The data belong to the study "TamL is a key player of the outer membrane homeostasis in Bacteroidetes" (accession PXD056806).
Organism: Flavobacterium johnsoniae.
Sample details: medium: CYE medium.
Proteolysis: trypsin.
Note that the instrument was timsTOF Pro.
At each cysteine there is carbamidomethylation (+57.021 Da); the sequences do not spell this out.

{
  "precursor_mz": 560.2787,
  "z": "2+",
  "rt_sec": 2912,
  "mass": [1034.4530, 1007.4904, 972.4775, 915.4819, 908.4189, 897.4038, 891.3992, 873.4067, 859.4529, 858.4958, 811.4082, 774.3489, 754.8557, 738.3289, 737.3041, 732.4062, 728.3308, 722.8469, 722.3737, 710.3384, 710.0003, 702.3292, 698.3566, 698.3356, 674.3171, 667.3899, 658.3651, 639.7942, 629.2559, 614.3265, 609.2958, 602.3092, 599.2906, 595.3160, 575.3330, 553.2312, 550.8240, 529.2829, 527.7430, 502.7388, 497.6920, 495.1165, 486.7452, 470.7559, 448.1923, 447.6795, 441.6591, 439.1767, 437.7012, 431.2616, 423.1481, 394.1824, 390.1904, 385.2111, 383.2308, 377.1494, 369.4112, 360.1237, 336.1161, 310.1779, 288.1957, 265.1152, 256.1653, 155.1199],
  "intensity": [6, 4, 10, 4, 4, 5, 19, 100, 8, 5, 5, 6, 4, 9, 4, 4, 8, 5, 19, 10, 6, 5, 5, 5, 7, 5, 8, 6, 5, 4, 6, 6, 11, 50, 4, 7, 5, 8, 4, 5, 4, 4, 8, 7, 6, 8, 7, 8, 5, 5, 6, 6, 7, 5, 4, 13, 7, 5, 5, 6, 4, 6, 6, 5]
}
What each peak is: y7 at 873.4067 | y5 at 595.3160 | y6 at 710.3384 | y8 at 972.4775 | y8^2 at 486.7452 | internal-YDGS at 423.1481 | internal-YDG at 336.1161
Potential peptides:
  FVYDGSYIR, probability 0.98
Mods: none; Chemical formula: C53H74N12O15; Calculated monoisotopic mass: 1118.5397 Da; Intensity explained: 34%; Bond coverage: 4 of 8; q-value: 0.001; Observed mass: 1118.543 Da; Residues whose order the peaks leave open: G5-R9